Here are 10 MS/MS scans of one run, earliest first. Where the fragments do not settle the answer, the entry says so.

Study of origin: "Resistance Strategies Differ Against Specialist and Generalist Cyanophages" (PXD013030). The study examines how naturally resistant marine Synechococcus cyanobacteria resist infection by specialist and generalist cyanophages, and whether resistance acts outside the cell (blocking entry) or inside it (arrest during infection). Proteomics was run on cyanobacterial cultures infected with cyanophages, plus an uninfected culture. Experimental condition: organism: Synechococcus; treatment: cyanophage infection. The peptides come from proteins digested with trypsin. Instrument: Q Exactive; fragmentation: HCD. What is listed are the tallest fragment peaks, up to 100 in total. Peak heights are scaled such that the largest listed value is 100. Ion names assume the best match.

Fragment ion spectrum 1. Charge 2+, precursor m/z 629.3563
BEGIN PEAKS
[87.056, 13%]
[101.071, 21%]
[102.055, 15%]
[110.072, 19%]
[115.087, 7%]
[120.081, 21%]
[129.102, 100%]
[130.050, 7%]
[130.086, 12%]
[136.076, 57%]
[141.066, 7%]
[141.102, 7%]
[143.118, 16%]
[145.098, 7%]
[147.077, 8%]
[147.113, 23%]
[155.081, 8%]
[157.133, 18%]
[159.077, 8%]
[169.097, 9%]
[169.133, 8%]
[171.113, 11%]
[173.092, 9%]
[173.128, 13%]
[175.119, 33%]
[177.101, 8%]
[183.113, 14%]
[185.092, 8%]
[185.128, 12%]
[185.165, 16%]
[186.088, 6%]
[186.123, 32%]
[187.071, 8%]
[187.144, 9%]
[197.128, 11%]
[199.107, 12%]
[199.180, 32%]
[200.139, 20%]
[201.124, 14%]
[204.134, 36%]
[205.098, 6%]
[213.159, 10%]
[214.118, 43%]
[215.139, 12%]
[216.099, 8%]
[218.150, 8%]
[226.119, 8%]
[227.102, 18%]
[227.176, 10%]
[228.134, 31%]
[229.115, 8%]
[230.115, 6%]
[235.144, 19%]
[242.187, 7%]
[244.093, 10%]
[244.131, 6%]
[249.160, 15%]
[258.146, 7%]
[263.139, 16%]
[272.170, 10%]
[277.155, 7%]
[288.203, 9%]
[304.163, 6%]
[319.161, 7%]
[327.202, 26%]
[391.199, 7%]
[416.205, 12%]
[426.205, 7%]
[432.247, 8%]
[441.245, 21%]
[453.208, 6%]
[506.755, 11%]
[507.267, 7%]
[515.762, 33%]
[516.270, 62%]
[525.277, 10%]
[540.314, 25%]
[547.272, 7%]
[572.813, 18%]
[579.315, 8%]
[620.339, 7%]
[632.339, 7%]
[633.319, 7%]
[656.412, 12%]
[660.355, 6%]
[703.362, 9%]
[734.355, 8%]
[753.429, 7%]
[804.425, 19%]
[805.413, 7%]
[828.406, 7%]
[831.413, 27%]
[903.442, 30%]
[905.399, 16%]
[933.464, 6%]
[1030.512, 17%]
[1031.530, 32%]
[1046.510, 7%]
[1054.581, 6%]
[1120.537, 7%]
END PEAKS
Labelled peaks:
101.071 imm. Q
129.102 y1-H2O
130.086 y1-NH3
147.113 y1
186.123 y2-H2O
199.180 a2
204.134 y2
227.176 b2
319.161 y3
432.247 y4
507.267 y9-H2O²⁺
516.270 y9²⁺
547.272 y5
572.813 y10²⁺
660.355 y6
903.442 y8
1031.530 y9
1054.581 b9
Potential peptides:
1. LLKDQIDLDGK - confident, 99%
Matched intensity: 30%

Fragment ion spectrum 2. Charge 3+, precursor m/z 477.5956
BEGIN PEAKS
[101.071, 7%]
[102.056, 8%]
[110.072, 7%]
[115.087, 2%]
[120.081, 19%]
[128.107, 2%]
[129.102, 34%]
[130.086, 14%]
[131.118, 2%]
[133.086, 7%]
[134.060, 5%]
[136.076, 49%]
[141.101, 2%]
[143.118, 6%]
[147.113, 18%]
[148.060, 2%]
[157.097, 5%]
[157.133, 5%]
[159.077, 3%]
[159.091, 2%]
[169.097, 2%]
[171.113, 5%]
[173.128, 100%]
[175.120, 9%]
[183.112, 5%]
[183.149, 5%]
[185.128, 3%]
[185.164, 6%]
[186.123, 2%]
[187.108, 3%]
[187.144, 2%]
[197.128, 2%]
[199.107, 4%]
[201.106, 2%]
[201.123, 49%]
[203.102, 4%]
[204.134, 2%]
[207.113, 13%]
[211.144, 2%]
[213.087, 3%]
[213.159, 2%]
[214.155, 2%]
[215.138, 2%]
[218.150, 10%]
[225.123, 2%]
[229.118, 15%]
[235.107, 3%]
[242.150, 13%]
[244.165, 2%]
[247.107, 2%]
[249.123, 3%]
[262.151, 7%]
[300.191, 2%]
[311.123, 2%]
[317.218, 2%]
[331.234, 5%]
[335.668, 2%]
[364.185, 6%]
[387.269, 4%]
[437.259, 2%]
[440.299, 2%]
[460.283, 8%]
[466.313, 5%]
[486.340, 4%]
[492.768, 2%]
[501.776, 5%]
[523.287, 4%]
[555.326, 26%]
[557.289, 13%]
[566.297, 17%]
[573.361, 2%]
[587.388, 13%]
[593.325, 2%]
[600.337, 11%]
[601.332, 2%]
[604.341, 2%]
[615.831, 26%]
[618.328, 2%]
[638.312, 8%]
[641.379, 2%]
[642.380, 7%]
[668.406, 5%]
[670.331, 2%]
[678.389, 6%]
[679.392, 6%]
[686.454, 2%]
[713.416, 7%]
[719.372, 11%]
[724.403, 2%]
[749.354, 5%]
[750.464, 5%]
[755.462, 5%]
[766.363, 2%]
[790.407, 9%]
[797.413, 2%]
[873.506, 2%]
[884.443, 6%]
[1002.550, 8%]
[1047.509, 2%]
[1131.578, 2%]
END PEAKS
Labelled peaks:
102.056 imm. E
129.102 y1-H2O
130.086 y1-NH3
147.113 y1
173.128 a2
183.112 b2-H2O
201.123 b2
218.150 y2
300.191 b3
331.234 y3
437.259 y7²⁺
492.768 y8-H2O²⁺
501.776 y8²⁺
557.289 y9-H2O²⁺
566.297 y9²⁺
573.361 y5
615.831 y10²⁺
873.506 y7
1002.550 y8
1131.578 y9
Potential peptides:
1. SLVEEDK[Carbamidomethyl]LELAK - tentative, 55%
2. SLVEED[Carbamidomethyl]KLELAK - doubtful, 20%
The site of the modification is ambiguous.

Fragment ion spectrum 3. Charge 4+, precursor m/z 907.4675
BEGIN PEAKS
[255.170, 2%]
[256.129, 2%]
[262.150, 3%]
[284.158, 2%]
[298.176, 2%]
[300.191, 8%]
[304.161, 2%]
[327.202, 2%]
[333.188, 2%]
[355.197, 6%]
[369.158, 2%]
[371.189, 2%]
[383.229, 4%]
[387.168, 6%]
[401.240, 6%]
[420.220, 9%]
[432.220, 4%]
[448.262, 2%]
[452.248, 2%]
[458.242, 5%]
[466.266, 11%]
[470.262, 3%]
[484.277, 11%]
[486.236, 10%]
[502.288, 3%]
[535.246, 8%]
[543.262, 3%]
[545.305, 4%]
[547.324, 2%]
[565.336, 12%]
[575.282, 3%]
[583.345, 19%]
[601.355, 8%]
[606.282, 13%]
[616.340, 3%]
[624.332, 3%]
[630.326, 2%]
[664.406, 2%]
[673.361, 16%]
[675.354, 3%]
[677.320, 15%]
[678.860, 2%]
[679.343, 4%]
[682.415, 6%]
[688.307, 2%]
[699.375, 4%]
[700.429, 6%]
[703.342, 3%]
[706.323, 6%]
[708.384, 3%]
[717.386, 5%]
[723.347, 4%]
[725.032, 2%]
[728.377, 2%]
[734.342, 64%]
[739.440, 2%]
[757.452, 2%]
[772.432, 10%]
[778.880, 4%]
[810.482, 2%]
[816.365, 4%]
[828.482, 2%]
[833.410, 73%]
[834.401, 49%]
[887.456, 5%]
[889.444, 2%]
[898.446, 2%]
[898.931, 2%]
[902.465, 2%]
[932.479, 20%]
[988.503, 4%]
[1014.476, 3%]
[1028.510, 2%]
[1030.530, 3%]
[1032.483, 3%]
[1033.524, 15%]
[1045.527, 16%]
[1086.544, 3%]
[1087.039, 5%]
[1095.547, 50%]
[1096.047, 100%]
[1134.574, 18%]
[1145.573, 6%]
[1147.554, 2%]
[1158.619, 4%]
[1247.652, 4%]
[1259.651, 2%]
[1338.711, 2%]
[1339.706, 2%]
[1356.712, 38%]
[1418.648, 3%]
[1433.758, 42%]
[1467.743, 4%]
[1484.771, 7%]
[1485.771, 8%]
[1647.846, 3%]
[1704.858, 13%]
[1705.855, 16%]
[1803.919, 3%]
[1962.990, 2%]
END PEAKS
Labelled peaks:
256.129 int. PSA
304.161 y2
355.197 int. PSAV
371.189 int. LQE
387.168 int. MPSA
432.220 y3
470.262 int. PTLGT
486.236 b5-NH3
545.305 y4
575.282 int. PSAVGY
616.340 y5
630.326 y12²⁺
673.361 y6
678.860 y13²⁺
772.432 y7
887.456 y8
902.465 y17²⁺
988.503 y9
1028.510 y10-NH3
1045.527 y10
1086.544 y21-H2O²⁺
1087.039 y21-NH3²⁺
1095.547 y21²⁺
1096.047 y21²⁺ 13C
1158.619 y11
1259.651 y12
1338.711 y13-H2O
1339.706 y13-H2O 13C
1356.712 y13
1467.743 y14-NH3
1484.771 y14
1485.771 y14 13C
1647.846 y15
1704.858 y16
1705.855 y16 13C
1803.919 y17
1962.990 b20-NH3
Potential peptides:
1. FVQAGSEVSALLGRMPSAVGYQPTLGTDVGALQER and a sodium ion in place of a proton (+21.982 Da), position not fixed by the fragments - fairly confident, 90%

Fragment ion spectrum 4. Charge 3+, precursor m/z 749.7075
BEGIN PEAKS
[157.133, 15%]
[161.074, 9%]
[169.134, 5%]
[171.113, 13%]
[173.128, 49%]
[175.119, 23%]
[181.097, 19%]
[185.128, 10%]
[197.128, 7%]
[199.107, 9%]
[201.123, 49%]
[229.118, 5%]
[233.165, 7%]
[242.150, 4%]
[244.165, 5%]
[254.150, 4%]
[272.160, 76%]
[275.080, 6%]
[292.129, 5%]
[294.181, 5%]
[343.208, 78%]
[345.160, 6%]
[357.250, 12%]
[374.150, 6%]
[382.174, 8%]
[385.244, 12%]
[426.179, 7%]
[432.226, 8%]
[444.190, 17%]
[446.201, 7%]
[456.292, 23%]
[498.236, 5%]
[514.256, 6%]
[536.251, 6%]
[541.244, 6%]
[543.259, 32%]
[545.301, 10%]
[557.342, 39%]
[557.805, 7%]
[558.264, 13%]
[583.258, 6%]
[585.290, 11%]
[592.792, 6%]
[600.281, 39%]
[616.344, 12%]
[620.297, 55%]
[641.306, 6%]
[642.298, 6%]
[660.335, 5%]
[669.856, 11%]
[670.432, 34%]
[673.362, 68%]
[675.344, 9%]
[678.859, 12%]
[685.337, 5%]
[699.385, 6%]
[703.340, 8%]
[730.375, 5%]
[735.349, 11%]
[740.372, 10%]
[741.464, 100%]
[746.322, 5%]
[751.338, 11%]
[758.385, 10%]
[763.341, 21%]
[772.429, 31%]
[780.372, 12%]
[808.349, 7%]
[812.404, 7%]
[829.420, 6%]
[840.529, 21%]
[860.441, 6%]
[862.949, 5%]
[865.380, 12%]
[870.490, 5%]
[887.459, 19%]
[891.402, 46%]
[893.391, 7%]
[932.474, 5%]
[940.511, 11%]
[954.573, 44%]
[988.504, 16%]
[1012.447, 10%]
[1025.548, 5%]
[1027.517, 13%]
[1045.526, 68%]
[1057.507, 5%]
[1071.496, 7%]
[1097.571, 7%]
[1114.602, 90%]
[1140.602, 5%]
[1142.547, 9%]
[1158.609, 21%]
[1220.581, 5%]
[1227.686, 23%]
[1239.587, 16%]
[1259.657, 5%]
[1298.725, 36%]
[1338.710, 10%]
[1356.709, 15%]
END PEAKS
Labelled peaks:
161.074 a1
175.119 y1
242.150 int. GAL
254.150 int. TLG-H2O
272.160 int. TLG
345.160 a3
426.179 b4-H2O
444.190 b4
446.201 int. GYQP
514.256 y10-H2O²⁺
543.259 b5
545.301 y4
585.290 int. PTLGTD
600.281 b6
616.344 y5
669.856 y13-H2O²⁺
673.362 y6
678.859 y13²⁺
735.349 a7
763.341 b7
772.429 y7
887.459 y8
891.402 b8
988.504 y9
1027.517 y10-H2O
1045.526 y10
1071.496 b10-H2O
1140.602 y11-H2O
1158.609 y11
1259.657 y12
1338.710 y13-H2O
1356.709 y13
Potential peptides:
1. [Carbamidomethyl]-MPSAVGYQPTLGTDVGALQER - tentative, 50%
2. M[Carbamidomethyl]PSAVGYQPTLGTDVGALQER - doubtful, 15%
The site of the modification is ambiguous.

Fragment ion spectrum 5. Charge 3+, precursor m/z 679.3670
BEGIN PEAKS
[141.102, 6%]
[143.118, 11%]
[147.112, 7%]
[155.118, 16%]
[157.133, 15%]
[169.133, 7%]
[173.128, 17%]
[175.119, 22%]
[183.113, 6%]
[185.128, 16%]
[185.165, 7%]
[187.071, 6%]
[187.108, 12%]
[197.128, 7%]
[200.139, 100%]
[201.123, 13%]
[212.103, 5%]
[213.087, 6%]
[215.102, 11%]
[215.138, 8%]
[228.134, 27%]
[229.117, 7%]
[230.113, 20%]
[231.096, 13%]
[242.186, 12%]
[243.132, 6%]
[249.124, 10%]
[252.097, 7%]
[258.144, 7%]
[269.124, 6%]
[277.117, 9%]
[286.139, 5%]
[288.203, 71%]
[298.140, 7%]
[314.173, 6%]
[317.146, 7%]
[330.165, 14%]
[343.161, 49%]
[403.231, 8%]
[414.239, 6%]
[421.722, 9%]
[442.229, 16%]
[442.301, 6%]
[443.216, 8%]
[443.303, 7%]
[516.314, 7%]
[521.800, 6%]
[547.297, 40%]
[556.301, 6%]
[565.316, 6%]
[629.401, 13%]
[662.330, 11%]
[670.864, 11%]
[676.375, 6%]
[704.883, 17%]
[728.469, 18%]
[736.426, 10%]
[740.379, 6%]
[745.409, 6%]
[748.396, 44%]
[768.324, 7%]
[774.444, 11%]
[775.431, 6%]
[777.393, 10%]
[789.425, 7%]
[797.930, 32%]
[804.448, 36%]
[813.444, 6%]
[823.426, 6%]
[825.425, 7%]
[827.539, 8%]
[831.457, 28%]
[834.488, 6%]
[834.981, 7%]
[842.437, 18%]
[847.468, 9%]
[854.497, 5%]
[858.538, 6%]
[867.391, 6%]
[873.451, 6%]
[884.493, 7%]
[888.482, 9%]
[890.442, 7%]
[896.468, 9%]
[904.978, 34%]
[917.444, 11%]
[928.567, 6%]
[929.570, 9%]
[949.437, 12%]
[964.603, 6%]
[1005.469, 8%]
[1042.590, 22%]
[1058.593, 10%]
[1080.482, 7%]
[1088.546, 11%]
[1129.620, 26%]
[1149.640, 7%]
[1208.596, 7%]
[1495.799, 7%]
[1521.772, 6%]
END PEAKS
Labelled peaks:
175.119 y1
200.139 a2
228.134 b2
288.203 y2
314.173 int. DVV
343.161 b3
403.231 y3
442.229 b4
516.314 y4
565.316 y16³⁺
629.401 y5
676.375 y12²⁺
704.883 y13²⁺
728.469 y6
748.396 y14²⁺
789.425 y15-NH3²⁺
797.930 y15²⁺
825.425 b9-H2O
827.539 y7
847.468 y16²⁺
896.468 y17-NH3²⁺
904.978 y17²⁺
964.603 y8
1495.799 y14
Potential peptides:
1. [Carbamidomethyl]-GIDVVSGGTDNHVVLLDLR - leaning, 70%

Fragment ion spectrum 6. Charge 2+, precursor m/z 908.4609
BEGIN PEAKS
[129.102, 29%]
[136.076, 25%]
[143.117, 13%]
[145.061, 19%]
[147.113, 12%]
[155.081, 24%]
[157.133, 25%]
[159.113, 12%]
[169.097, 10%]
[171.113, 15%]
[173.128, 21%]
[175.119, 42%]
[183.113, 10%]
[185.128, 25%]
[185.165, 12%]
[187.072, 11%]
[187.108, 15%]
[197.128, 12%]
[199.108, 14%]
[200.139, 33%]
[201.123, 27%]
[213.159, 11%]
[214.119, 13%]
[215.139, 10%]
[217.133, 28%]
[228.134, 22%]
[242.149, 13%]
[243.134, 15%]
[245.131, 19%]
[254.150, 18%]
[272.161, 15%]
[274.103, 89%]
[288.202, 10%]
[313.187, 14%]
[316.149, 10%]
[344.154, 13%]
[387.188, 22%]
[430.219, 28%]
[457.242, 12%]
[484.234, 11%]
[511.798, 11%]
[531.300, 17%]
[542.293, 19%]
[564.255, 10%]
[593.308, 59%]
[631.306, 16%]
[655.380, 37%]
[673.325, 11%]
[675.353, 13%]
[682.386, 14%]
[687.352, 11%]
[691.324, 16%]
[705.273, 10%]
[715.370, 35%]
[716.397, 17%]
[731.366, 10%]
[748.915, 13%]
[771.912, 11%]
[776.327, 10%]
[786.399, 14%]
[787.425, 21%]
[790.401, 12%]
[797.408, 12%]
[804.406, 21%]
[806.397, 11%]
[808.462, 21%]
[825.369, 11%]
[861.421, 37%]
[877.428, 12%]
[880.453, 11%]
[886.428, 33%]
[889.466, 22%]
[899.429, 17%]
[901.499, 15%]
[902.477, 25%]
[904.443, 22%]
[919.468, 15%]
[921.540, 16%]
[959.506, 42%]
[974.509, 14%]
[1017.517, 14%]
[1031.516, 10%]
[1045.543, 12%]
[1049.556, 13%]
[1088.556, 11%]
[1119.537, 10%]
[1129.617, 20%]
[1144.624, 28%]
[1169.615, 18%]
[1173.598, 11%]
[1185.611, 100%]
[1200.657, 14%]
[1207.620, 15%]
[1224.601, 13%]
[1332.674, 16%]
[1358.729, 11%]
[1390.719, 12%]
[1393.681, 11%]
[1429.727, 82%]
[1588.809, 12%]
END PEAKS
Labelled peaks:
129.102 y1-H2O
145.061 b2
147.113 y1
274.103 b3
316.149 int. S[Formyl]VT
387.188 b4
484.234 b5
593.308 y11²⁺
631.306 b6
691.324 y6
715.370 y13²⁺
771.912 y14²⁺
790.401 y7
886.428 y8-H2O
904.443 y8
1017.517 y9
1088.556 y10
1185.611 y11
1332.674 y12
1429.727 y13
Potential peptides:
1. SGELPFPAINVNDS[Formyl]VTK - tentative, 55%
2. SGELPFPAINVNDSVT[Formyl]K - doubtful, 30%
The site of the modification is ambiguous.

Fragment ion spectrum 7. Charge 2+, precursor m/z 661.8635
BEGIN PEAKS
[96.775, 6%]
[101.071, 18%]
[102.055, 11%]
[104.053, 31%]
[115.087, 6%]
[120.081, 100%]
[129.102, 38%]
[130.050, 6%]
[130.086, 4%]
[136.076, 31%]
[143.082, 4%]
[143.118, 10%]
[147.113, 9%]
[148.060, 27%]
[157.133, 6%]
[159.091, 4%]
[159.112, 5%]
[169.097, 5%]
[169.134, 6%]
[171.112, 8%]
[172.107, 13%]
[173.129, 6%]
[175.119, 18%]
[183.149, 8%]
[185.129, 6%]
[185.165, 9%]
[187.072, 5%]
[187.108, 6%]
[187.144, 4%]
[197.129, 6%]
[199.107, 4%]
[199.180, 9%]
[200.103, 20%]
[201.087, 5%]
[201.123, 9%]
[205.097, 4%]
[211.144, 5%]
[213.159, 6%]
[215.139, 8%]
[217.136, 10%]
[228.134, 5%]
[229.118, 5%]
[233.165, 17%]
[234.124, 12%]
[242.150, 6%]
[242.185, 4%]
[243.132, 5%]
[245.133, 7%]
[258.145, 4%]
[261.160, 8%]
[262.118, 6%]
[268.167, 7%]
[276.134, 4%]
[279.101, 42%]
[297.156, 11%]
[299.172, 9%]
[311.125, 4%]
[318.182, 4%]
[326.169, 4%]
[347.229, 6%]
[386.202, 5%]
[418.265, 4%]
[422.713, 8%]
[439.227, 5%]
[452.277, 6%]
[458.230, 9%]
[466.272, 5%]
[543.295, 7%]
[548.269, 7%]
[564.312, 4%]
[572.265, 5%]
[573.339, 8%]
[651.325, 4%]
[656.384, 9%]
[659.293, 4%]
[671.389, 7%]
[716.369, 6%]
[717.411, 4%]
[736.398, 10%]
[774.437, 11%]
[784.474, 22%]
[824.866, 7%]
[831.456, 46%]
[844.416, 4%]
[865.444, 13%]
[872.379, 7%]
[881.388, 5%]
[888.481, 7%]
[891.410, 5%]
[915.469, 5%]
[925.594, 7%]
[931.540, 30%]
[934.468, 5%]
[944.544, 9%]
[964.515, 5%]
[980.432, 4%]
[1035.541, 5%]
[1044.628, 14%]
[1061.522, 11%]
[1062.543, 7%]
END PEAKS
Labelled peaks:
102.055 imm. E
104.053 imm. M
120.081 imm. F
130.050 y1-H2O
148.060 y1
228.134 int. VAG
233.165 a2
242.150 int. AVA
261.160 b2
268.167 int. PAV
276.134 int. AGF
279.101 y2
299.172 int. AVAG
318.182 int. GFL
466.272 b9²⁺
543.295 int. PAVAGF
784.474 b8
931.540 b9
934.468 y9
1044.628 b10
Potential peptides:
1. FLKPAVAGFLME - confident, 99%
Matched intensity: 35%

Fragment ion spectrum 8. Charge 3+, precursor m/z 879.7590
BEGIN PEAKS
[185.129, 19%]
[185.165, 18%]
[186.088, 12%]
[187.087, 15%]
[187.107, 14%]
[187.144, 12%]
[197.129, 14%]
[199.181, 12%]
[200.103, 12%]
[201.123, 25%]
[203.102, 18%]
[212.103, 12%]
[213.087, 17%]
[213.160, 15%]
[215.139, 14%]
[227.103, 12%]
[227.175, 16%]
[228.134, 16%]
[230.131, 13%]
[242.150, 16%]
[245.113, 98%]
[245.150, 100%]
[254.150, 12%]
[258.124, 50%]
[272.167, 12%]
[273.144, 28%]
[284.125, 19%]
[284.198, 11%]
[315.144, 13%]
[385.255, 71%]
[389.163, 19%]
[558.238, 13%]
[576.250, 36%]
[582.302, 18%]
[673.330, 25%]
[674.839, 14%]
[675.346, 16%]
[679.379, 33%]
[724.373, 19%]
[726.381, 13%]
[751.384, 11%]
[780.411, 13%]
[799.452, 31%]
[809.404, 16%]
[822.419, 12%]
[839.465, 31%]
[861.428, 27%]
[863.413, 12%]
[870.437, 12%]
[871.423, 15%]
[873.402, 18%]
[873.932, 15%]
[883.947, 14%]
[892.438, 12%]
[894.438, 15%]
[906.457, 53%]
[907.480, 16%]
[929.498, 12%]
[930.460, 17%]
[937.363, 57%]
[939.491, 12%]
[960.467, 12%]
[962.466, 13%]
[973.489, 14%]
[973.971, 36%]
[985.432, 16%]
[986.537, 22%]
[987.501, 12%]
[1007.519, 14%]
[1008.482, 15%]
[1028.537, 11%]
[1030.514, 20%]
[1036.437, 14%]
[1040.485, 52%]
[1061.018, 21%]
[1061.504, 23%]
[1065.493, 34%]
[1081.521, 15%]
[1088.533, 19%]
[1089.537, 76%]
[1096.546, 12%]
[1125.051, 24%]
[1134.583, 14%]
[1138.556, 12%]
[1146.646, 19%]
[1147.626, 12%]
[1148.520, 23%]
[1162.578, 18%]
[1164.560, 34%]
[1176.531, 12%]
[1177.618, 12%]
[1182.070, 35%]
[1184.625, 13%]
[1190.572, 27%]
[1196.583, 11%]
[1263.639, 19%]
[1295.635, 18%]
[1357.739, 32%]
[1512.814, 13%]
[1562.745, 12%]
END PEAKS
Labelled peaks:
230.131 a2
258.124 b2
272.167 y2
385.255 y3
389.163 b3
839.465 y7
883.947 y14²⁺
986.537 y8
1089.537 y18²⁺
1125.051 y19²⁺
1182.070 y20-NH3²⁺
1190.572 y20²⁺
Potential peptides:
1. AWMAPADQPH[Carbamidomethyl]ENFVFPEEVLPR - doubtful, 25%
2. AWMAPADQPHE[Carbamidomethyl]NFVFPEEVLPR - doubtful, 10%
The site of the modification is ambiguous.

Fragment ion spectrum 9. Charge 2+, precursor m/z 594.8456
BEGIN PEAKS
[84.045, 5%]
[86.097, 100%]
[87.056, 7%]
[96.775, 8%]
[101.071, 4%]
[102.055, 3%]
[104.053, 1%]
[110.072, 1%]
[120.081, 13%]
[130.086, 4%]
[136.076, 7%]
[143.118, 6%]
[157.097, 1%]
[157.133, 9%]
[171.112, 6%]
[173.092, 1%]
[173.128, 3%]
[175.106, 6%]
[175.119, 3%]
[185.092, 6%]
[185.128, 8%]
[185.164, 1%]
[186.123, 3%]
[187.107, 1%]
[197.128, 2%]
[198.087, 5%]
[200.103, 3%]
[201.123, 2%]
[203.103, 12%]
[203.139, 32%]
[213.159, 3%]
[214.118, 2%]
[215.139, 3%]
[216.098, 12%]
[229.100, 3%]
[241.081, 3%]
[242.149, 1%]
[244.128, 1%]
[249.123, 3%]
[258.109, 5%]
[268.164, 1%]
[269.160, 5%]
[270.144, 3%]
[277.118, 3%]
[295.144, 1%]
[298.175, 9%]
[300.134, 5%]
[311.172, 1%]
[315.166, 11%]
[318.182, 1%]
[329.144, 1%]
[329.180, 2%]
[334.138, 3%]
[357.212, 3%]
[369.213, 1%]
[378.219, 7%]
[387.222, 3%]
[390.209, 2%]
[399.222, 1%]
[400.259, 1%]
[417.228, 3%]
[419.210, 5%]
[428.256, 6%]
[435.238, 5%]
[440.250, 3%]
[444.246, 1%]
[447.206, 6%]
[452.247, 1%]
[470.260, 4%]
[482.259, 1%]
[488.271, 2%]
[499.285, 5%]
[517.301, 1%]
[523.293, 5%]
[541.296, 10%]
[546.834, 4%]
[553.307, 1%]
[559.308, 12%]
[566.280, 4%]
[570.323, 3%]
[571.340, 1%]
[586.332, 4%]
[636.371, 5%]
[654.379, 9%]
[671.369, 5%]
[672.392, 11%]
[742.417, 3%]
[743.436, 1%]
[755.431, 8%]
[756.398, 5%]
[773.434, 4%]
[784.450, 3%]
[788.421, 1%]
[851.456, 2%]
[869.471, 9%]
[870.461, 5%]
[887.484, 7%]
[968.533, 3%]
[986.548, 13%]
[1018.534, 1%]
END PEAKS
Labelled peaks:
86.097 imm. L/I
87.056 imm. N
173.092 int. TA
175.106 a2
185.092 b2-H2O
185.128 y2-H2O
185.164 int. VL-CO
186.123 int. NV-CO
197.128 int. TL-H2O
198.087 int. TN-H2O
203.103 b2
203.139 y2
213.159 int. VL
214.118 int. NV
215.139 int. TL
216.098 int. TN
244.128 int. TAA
298.175 b3-H2O
311.172 int. ITN-H2O
315.166 int. TNV
329.180 int. ITN
357.212 int. LTAA
387.222 int. TLTA
399.222 b4-H2O
470.260 b5-H2O
488.271 b5
499.285 y5-H2O
517.301 y5
541.296 b6-H2O
559.308 b6
586.332 p-NH3²⁺
654.379 b7-H2O
672.392 b7
755.431 b8-H2O
773.434 b8
869.471 b9-H2O
870.461 b9-NH3
887.484 b9
968.533 b10-H2O
986.548 b10
Potential peptides:
1. TTLTAAITNVLA - confident, 99%
Matched intensity: 62%

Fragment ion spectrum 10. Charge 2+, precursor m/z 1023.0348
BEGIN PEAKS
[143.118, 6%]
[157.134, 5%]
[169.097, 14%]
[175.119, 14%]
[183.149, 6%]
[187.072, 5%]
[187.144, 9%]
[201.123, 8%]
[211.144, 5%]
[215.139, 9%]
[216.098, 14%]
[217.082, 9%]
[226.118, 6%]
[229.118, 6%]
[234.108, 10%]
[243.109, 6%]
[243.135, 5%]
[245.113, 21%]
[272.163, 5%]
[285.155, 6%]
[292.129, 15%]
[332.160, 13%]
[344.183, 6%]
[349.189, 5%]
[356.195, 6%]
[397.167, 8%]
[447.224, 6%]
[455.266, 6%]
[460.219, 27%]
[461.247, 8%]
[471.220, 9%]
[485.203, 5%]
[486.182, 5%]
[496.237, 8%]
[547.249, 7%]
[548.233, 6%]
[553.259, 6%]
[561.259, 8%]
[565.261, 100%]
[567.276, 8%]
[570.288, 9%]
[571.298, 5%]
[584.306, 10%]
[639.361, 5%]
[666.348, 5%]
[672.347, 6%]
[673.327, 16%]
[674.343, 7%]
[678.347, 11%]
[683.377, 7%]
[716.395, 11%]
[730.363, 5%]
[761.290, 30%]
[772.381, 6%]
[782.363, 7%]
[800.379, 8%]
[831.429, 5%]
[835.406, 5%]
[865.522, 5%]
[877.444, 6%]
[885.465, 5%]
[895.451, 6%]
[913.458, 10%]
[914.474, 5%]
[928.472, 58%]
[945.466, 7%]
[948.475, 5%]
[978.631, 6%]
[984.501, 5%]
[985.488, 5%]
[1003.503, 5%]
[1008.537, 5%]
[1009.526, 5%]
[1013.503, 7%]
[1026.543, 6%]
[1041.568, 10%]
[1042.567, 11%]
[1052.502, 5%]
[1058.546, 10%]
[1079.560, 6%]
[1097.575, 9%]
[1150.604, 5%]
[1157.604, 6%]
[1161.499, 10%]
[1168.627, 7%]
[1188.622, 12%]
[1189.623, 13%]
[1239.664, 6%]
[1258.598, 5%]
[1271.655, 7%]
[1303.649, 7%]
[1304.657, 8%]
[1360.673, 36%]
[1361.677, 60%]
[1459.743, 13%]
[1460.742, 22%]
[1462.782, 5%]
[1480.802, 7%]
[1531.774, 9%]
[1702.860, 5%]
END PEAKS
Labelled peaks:
187.072 b2
216.098 y2-H2O
217.082 y2-NH3
234.108 y2
332.160 int. PAY
397.167 y3
460.219 int. PAYQ
485.203 b5-H2O
486.182 b5-NH3
547.249 y5-H2O
548.233 y5-NH3
565.261 y5
678.347 y6
772.381 a8
782.363 b8-H2O
800.379 b8
877.444 y8
885.465 a9
895.451 b9-H2O
913.458 b9
948.475 y9
1008.537 b10-H2O
1009.526 b10-NH3
1026.543 b10
1079.560 b11-H2O
1097.575 b11
1150.604 b12-H2O
1168.627 b12
1239.664 b13
1462.782 b15-H2O
1480.802 b15
Potential peptides:
1. DATTNPSLILAAAQIPAYQS - confident, 99%
Matched intensity: 32%